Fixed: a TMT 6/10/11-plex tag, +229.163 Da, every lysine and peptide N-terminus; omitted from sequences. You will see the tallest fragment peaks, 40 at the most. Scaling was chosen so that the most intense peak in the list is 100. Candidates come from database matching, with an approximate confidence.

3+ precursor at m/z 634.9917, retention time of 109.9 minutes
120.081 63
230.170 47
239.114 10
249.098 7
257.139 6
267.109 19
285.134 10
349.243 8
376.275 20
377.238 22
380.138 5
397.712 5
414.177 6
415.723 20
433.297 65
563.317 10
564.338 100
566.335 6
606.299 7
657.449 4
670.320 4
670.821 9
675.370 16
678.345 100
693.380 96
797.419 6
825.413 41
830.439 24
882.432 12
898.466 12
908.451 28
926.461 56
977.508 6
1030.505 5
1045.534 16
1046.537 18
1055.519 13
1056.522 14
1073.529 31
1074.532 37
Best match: FWDFTFHEMGK
Probability correct: 0.99
Close rivals: none close
PTMs: only the fixed ones; Molecular formula: C86[13C]8H129N17[15N]2O21S; Precursor error: -0.4 ppm; Backbone bonds with an ion: 10 of 10; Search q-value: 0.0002; Stretches of unproven order: none
Assignments:
120.081 immonium F
230.170 cleaved tag
239.114 internal HE-CO
249.098 internal HE-H2O
257.139 internal FH-CO
267.109 internal HE
285.134 internal FH
349.243 a1
376.275 y1
377.238 b1
414.177 internal FHE
415.723 y5^2+
433.297 y2
563.317 b2
564.338 y3
670.320 b8^2+
675.370 y4-H2O
678.345 b3
693.380 y4
797.419 a4
825.413 b4
830.439 y5
898.466 a5
908.451 b5-H2O
926.461 b5
977.508 y6
1045.534 a6
1046.537 a6 M+1
1055.519 b6-H2O
1056.522 b6-H2O M+1
1073.529 b6
1074.532 b6 M+1

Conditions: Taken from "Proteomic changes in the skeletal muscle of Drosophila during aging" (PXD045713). Species of origin: Drosophila melanogaster. Sample conditions: run type: fraction series; strain: w1118; material: thorax (skeletal muscle), male; mixed conditions: age 1 week and 8 weeks; fraction: 12. Digestion of the proteins employed trypsin. Acquired on Orbitrap Fusion with HCD.